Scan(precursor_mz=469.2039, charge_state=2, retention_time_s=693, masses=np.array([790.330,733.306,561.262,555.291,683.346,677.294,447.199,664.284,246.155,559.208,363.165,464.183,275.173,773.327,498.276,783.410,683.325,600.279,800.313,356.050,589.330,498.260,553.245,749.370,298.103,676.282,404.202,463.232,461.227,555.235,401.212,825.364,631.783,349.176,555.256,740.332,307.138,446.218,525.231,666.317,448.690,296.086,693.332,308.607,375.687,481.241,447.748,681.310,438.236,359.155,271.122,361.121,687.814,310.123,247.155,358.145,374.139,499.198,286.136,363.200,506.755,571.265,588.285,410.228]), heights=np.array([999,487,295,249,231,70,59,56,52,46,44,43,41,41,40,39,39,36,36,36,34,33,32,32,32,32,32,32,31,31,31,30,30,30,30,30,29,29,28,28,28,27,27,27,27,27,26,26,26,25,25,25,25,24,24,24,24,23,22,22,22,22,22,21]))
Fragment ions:
y2 +AR	246.155
y5 +AED	561.262
y6 +D	676.282
b6-H2O	559.208
Putative peptide: GGFDAEDAR
Reliability: 90%
Next best: none in contention
Modified residues: none
Theoretical neutral mass: 936.3937 Da
Precursor mass error: -0.5 ppm
Explained intensity: 10%
Bond coverage: 3 of 8
Residues whose order the peaks leave open: G1-F3, A5-D7, A8-R9

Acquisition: The sample comes from Caulobacter vibrioides NA1000. Protease: trypsin. Acquired on timsTOF Pro.